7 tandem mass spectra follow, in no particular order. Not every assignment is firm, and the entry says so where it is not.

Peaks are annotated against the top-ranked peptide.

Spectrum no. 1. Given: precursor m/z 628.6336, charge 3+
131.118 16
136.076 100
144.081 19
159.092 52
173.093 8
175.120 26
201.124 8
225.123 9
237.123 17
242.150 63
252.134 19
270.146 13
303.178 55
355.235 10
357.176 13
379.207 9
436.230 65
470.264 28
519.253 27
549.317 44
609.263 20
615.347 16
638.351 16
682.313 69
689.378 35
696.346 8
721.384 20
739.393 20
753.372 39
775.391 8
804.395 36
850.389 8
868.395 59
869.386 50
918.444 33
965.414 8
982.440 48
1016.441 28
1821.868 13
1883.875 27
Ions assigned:
175.120: y1 +R
379.207: y3 +GF
436.230: y4 +G
549.317: y5 +I
696.346: y6 +M(ox)
753.372: y7 +G
868.395: y8 +N(deam)
982.440: y9 +N
242.150: b2 +IQ
355.235: b3 +L
470.264: b4 +D
638.351: b6 +PA
739.393: b7 +T
689.378: y7-CH4SO
804.395: y8-CH4SO
918.444: y9-CH4SO
965.414: y9-NH3
225.123: b2-NH3
721.384: b7-H2O
173.093: internal AT
252.134: internal PAT-H2O
270.146: internal PAT
357.176: internal QLD
136.076: Imm-Y
Possible sequences:
* IQLDPATYNN(deam)GM(ox)IGGFR - high
Theoretical neutral mass: 1882.8883 Da
Bonds covered: 13 of 16
Order not shown by the fragments: I1-Q2, P5-A6, G15-F16

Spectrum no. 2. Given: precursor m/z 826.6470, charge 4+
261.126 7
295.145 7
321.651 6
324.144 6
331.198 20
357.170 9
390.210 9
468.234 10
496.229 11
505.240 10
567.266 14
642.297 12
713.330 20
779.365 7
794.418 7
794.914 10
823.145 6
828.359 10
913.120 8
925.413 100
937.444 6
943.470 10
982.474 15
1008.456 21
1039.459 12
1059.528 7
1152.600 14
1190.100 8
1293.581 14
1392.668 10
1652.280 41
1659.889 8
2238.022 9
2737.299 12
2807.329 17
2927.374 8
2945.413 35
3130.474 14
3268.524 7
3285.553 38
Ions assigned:
390.210: y3 +SQR
505.240: y4 +D
642.297: y5 +H
321.651: y5++
713.330: y6 +A
357.170: y6++
828.359: y7 +D
925.413: y8 +P
1039.459: y9 +N
2238.022: y20
2737.299: y25
913.120: y25+++
2945.413: y27 +HA
982.474: y27+++
496.229: b4
567.266: b5 +A
1659.889: b15
1190.100: b22++
2927.374: y27-H2O
468.234: a4
1652.280: parent++
324.144: internal WH
Possible sequences:
* TAWHAGLESILNRPISTSNS(fo)TNPDAHDSQR - very low
* TAWHAGLESILNRPIS(fo)TSNSTNPDAHDSQR - very low
* TAWHAGLESILNRPISTS(fo)NSTNPDAHDSQR - very low
Too few site-determining ions to place the modification firmly.

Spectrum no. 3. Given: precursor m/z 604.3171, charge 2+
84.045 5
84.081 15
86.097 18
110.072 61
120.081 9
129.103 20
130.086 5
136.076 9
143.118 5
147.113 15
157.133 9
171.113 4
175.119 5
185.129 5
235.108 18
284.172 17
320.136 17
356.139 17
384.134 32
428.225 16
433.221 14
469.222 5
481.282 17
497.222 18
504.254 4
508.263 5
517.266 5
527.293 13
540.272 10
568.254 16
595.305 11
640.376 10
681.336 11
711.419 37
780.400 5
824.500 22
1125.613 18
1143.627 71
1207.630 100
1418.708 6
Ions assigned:
147.113: y1 +K
284.172: y2 +H
428.225: y4 +GS
527.293: y5 +V
640.376: y6 +I
711.419: y7 +A
824.500: y8 +L
481.282: y9++ +H
384.134: b3 +(fo)-M(ox)AH
497.222: b4 +L
568.254: b5 +A
681.336: b6 +I
780.400: b7 +V
129.103: y1-H2O
130.086: y1-NH3
320.136: b3-CH4SO
433.221: b4-CH4SO
504.254: b5-CH4SO
356.139: a3
469.222: a4
595.305: parent-H2O++
1207.630: parent
157.133: internal LA-CO
185.129: internal LA
84.081: Imm-K-NH3
86.097: Imm-L/I
110.072: Imm-H
Possible sequences:
* (fo)-M(ox)AHLAIVGSHK - fairly high
Theoretical neutral mass: 1206.6179 Da
Bonds covered: 8 of 10
Order not shown by the fragments: M1-A2, G8-S9

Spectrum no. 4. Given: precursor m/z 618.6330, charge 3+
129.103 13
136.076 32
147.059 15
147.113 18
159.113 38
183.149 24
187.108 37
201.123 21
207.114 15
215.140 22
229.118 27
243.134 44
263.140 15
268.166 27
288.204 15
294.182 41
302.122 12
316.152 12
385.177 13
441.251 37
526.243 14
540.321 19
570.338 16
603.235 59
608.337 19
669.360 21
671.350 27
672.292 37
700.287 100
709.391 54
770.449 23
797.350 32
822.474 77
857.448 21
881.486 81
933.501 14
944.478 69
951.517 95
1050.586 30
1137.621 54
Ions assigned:
147.113: y1 +K
294.182: y2 +F
441.251: y3 +F
540.321: y4 +V
669.360: y5 +E
857.448: y7 +ST
944.478: y8 +S
603.235: b5
302.122: b5++
700.287: b6 +P
797.350: b7 +P
129.103: y1-H2O
147.059: a1
672.292: a6
Possible sequences:
* C(pam)SHFGPPLSSTEVFFK - medium

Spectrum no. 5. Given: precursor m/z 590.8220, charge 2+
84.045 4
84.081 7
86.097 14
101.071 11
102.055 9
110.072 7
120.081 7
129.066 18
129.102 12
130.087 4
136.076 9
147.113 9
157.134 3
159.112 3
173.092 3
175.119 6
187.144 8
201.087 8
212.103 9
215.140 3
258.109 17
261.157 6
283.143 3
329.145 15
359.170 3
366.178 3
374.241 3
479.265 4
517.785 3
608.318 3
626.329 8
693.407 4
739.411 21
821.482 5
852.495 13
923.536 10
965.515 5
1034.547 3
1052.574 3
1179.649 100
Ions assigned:
147.113: y1 +K
261.157: y2 +N
374.241: y3 +L
626.329: y5 +S(fo)H
739.411: y6 +L
852.495: y7 +I
923.536: y8 +A
1052.574: y9 +E
129.066: b2 +GA
258.109: b3 +E
329.145: b4 +A
129.102: y1-H2O
130.087: y1-NH3
608.318: y5-H2O
517.785: y9-H2O++
101.071: a2
173.092: internal AE-CO
201.087: internal AE
366.178: internal LS(fo)H
479.265: internal ILS(fo)H
84.045: Imm-E-H2O
84.081: Imm-K-NH3
86.097: Imm-L/I
102.055: Imm-E
110.072: Imm-H
Possible sequences:
* GAEAILS(fo)HLNK - fairly high
Theoretical neutral mass: 1179.6248 Da
Bonds covered: 8 of 10
Order not shown by the fragments: G1-A2, S7-H8

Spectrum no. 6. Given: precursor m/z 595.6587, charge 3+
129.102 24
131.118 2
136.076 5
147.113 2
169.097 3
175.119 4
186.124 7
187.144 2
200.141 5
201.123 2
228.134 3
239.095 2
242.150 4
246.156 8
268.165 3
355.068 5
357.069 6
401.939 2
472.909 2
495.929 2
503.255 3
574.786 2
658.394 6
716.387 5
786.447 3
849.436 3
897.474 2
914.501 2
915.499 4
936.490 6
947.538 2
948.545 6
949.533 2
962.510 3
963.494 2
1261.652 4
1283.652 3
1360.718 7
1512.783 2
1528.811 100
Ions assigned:
175.119: y1 +R
246.156: y2 +A
503.255: y5 +GAE
914.501: y9
574.786: y11++ +PD(na)
1261.652: y12 +L
1360.718: y13 +V
716.387: y14++ +A
1528.811: y15 +P
897.474: y9-NH3
169.097: b4-NH3++
186.124: internal GK
242.150: internal QI
268.165: internal PAV
Possible sequences:
* AGKPAVLPDLGQIGAEAR plus a sodium ion in place of a proton (+21.982 Da), site not determined - fairly high

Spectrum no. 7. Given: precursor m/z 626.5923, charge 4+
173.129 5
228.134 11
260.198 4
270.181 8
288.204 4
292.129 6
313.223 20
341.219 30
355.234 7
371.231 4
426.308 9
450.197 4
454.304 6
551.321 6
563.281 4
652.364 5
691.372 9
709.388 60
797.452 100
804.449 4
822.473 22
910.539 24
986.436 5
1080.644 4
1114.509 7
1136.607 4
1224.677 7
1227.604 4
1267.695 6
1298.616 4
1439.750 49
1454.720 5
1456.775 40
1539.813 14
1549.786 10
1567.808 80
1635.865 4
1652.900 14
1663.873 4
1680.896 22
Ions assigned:
260.198: y2 +IK
551.321: y4 +YQ
652.364: y5 +T
709.388: y6 +G
822.473: y7 +L
270.181: b3 +LGV
341.219: b4 +A
454.304: b5 +L
1267.695: b12
1439.750: b14 +GD
1567.808: b15 +Q
1680.896: b16 +L
371.231: y3-NH3
691.372: y6-H2O
1549.786: b15-H2O
1663.873: b16-NH3
313.223: a4
426.308: a5
1539.813: a15
1652.900: a16
228.134: internal GVA
292.129: internal YQ
355.234: internal QLL
450.197: internal GTYQ
Possible sequences:
* LGVALKDDRDIAGDQLLGTYQIK picked at isotope +1 - fairly high
Theoretical neutral mass: 2501.3490 Da
Bonds covered: 11 of 22
Order not shown by the fragments: L1-V3, K6-A12, G13-D14, Y20-Q21, I22-K23

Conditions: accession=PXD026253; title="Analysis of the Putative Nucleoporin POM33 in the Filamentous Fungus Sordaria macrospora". The sample comes from Sordaria macrospora. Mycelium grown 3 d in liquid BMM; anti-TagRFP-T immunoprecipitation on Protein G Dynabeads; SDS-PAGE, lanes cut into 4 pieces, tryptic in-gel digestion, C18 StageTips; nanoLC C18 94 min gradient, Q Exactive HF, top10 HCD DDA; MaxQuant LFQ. For digestion, trypsin was used. MS used: Q Exactive HF. The peak lists were processed by MaxQuant, which moves fragments of known charge to their 1+ m/z.